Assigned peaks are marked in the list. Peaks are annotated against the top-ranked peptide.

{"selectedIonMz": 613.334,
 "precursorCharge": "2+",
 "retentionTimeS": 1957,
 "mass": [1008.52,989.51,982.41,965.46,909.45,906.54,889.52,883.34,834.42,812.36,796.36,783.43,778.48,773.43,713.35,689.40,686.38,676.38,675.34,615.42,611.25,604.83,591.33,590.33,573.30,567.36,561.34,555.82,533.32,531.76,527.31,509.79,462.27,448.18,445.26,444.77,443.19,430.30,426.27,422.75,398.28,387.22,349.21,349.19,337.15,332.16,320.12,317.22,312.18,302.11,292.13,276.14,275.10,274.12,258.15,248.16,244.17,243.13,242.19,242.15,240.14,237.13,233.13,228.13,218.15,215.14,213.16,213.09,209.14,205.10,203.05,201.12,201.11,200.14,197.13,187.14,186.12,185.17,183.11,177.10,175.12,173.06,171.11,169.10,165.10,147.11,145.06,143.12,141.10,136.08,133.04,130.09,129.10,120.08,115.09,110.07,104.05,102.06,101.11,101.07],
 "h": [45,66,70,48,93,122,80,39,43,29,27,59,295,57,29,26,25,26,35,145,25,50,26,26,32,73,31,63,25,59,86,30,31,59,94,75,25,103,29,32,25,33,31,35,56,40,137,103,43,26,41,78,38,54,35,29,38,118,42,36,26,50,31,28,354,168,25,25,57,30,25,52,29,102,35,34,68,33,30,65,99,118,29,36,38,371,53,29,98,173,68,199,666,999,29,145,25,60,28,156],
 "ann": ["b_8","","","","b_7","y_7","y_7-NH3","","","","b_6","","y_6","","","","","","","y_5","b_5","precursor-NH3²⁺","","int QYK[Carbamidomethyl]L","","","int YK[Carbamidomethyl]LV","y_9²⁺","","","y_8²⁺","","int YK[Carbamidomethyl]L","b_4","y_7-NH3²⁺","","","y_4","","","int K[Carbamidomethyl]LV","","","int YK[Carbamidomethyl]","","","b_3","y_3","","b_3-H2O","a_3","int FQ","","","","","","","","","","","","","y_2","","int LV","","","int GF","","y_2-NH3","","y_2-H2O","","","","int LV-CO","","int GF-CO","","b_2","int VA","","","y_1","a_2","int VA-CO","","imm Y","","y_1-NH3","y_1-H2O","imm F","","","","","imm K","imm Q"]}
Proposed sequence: DGFQYK[Carbamidomethyl]LVAK
Probability correct: 90%
Mods: carbamidomethylation on K6
Formula: C57H88N14O16
Calculated mass: 1224.6503 Da
Share of listed intensity explained: 66%
Measured neutral mass: 1224.653 Da

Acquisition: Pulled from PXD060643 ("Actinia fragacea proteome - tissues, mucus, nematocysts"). organism=Actinia fragacea. Experimental condition: extract: SDT buffer protein extract, trypsin digest. The enzyme used for digestion was trypsin. Fragmentation: HCD; instrument: Q Exactive HF.